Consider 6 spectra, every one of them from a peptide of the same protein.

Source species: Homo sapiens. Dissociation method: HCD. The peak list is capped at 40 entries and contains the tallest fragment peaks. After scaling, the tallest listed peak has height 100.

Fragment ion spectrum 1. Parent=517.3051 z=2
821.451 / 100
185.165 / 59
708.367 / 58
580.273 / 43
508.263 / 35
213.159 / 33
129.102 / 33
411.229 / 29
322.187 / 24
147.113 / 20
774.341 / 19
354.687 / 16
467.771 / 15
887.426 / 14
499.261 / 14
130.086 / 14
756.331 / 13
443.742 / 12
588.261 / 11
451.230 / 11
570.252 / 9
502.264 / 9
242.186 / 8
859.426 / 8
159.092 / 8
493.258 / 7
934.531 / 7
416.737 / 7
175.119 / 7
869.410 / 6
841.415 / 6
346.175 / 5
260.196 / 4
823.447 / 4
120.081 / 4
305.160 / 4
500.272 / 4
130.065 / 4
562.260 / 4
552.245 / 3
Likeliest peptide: VILKEEFR
Chance of being right: 0.99
Identified fragments: y1 (175.119), y2 (322.187), y3 (451.230), y4 (580.273), y5 (708.367), y5 2+ (354.687), y6 (821.451), y6 2+ (411.229), y7 (934.531), y7 2+ (467.771), b2 (213.159), y2-NH3 (305.160), y4-H2O (562.260), y5-NH3 2+ (346.175), a2 (185.165), internal-LK (242.186), internal-LKEE (500.272), Imm-F (120.081)

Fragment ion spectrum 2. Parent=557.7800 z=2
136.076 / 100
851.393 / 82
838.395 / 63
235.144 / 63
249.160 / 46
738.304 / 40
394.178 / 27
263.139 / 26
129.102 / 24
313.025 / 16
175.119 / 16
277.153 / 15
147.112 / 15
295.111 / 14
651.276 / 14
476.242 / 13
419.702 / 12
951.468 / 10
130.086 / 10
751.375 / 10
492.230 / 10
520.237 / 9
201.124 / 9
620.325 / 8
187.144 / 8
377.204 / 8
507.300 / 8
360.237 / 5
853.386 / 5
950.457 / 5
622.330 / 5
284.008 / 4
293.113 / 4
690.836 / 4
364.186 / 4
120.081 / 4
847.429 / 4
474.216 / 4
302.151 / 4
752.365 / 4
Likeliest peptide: YLSMKDTEK
Chance of being right: 0.90
Identified fragments: y1 (147.112), y3 (377.204), y4 (492.230), y5 (620.325), y6 (751.375), y7 (838.395), y7 2+ (419.702), y8 (951.468), y8 2+ (476.242), b2 (277.153), b3 (364.186), y1-H2O (129.102), y1-NH3 (130.086), y4-H2O (474.216), y5-NH3 2+ (302.151), a2 (249.160), internal-LS (201.124), Imm-Y (136.076)

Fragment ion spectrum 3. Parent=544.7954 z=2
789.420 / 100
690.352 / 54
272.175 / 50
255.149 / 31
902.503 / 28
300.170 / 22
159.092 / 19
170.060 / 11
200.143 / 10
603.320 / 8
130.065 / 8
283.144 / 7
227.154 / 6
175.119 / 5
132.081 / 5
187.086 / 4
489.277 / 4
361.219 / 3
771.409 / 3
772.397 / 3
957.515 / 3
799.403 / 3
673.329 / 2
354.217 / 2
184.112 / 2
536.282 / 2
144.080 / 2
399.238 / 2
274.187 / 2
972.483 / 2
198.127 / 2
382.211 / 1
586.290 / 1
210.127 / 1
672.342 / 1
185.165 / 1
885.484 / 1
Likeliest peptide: WLVSNQSVR
Chance of being right: 0.99
Identified fragments: y1 (175.119), y2 (274.187), y3 (361.219), y4 (489.277), y5 (603.320), y6 (690.352), y7 (789.420), y8 (902.503), b2 (300.170), b3 (399.238), y5-NH3 (586.290), y6-H2O (672.342), y6-NH3 (673.329), y7-H2O (771.409), y7-NH3 (772.397), y8-NH3 (885.484), a2 (272.175), precursor-NH3 2+ (536.282), Imm-W (159.092)

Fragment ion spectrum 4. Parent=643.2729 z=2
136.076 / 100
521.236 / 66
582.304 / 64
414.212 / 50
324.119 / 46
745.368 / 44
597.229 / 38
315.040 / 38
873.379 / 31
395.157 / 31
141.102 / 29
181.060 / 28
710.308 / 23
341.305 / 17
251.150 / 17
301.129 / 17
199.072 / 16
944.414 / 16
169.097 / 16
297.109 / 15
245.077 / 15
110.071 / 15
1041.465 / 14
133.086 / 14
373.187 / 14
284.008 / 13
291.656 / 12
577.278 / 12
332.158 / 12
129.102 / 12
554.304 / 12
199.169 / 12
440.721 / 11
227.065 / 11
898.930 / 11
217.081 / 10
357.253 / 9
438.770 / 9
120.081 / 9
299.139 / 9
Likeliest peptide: EDPAYLHYYD
Chance of being right: 0.99
Identified fragments: y2 (297.109), y4 (597.229), y5 (710.308), y6 (873.379), y7 (944.414), y8 (1041.465), y8 2+ (521.236), b2 (245.077), b2-H2O (227.065), b3-H2O (324.119), b4-H2O (395.157), a2 (217.081), internal-PA-CO (141.102), internal-PA (169.097), internal-LH (251.150), internal-HY (301.129), internal-PAY (332.158), internal-YLH (414.212), internal-YLHY (577.278), internal-PAYLH (582.304), internal-PAYLHY (745.368), Imm-H (110.071), Imm-Y (136.076)

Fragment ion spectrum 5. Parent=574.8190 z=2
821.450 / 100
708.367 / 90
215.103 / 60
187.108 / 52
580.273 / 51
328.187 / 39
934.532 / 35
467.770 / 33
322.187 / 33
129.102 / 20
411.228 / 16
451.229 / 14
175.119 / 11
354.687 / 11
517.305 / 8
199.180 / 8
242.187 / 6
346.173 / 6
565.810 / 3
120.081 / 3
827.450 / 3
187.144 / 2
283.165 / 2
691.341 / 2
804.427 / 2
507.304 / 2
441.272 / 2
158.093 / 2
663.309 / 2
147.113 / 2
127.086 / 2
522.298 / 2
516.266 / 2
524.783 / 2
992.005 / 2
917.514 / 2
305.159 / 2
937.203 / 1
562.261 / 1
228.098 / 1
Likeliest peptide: DVILKEEFR
Chance of being right: 0.99
Identified fragments: y1 (175.119), y2 (322.187), y3 (451.229), y4 (580.273), y5 (708.367), y5 2+ (354.687), y6 (821.450), y6 2+ (411.228), y7 (934.532), y7 2+ (467.770), y8 2+ (517.305), b2 (215.103), b3 (328.187), b4 (441.272), b7 (827.450), y1-NH3 (158.093), y2-NH3 (305.159), y4-H2O (562.261), y5-NH3 (691.341), y5-NH3 2+ (346.173), y6-NH3 (804.427), y7-NH3 (917.514), a2 (187.108), precursor-H2O 2+ (565.810), internal-LK (242.187), Imm-F (120.081)

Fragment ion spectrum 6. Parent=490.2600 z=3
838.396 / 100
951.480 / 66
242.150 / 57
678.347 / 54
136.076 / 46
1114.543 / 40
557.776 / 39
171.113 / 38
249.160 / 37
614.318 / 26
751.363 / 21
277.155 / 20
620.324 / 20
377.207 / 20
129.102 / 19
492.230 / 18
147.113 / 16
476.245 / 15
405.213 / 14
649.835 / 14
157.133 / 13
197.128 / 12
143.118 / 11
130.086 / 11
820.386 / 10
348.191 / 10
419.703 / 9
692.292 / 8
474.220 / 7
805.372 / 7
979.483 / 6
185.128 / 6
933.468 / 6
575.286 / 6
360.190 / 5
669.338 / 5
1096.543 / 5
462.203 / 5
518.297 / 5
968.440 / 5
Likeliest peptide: LGALYLSMKDTEK
Chance of being right: 0.99
Identified fragments: y1 (147.113), y4 (492.230), y5 (620.324), y6 (751.363), y7 (838.396), y7 2+ (419.703), y8 (951.480), y8 2+ (476.245), y9 (1114.543), y9 2+ (557.776), y10 2+ (614.318), y11 2+ (649.835), y12 2+ (678.347), b2 (171.113), b3 (242.150), b5 (518.297), y1-H2O (129.102), y1-NH3 (130.086), y4-H2O (474.220), y7-H2O (820.386), y8-H2O (933.468), y9-H2O (1096.543), y12-H2O 2+ (669.338), a2 (143.118), internal-AL-CO (157.133), internal-AL (185.128), internal-LY-CO (249.160), internal-LY (277.155), internal-ALY (348.191), internal-GALY (405.213), internal-SMKD (462.203), Imm-Y (136.076)

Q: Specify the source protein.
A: Pleckstrin (PLEK, P08567).

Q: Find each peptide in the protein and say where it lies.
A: LGALYLSMKDTEK (126-138), YLSMKDTEK (130-138), WLVSNQSVR (164-172), DVILKEEFR (234-242), VILKEEFR (235-242), EDPAYLHYYD (270-279).

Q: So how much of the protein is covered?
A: covered=41; length=350 residues; coverage=12%